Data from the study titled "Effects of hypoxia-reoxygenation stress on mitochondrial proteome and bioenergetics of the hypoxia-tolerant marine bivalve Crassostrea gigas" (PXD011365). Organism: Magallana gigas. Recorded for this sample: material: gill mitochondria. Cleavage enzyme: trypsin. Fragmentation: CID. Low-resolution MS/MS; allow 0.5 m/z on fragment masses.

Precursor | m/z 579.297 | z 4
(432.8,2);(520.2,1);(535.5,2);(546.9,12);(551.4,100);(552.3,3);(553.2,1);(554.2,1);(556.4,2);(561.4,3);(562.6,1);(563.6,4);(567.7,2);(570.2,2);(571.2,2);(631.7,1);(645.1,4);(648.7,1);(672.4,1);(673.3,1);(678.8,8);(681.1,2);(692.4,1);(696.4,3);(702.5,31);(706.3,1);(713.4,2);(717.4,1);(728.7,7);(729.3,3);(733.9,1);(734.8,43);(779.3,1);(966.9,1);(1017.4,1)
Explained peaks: 734.8 [y20(3+)]; 702.5 [y19(3+)]; 729.3 [a8]
Suggested sequence: IPATSDATFDKLLAFGKDM(+15.99)EK
Match confidence: very likely, 90%
PTMs: oxidation on M19 | Calculated monoisotopic mass: 2313.1562 Da | Share of listed intensity explained: 30% | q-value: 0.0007